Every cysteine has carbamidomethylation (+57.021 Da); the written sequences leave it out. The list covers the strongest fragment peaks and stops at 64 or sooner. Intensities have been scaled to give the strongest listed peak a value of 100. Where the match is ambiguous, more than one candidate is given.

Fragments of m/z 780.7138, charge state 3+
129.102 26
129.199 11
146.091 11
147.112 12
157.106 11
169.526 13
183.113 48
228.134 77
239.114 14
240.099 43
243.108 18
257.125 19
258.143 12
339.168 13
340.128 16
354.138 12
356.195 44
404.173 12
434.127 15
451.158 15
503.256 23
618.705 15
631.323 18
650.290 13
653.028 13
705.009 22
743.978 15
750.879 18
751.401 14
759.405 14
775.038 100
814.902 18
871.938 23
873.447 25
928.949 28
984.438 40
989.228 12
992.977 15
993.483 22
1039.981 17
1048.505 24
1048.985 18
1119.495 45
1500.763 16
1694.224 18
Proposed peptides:
* LNQQNNQQQEELNKQNNQK | near certain
Modified residues: none; Formula: C93H154N34O37; Error: -0.8 ppm; Matched intensity: 57%; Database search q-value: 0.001; From protein: Uncharacterized protein (DDB_G0274265, Q86AU2); Organism: Dictyostelium discoideum; Residues the ladder does not order: L1-N2, Q8-L12, N16-Q18
Fragment ions:
- 129.102: y1-H2O
- 147.112: y1
- 228.134: b2
- 243.108: internal-NQ
- 257.125: internal-QQ
- 258.143: y2-NH3
- 339.168: b3-NH3
- 356.195: b3
- 503.256: y4
- 631.323: y5
- 705.009: y17+++
- 750.879: y12++
- 759.405: y6
- 775.038: precursor-NH3+++
- 814.902: y13++
- 871.938: y14++
- 873.447: y7
- 928.949: y15++
- 992.977: y16++
- 993.483: y16++ 13C
- 1048.505: y17-NH3++
- 1500.763: y12

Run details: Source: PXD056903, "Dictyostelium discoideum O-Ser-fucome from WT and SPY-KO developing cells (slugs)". The specimen is from Dictyostelium discoideum. Protease: trypsin. MS2 spectra: HCD, acquired on Q Exactive Plus.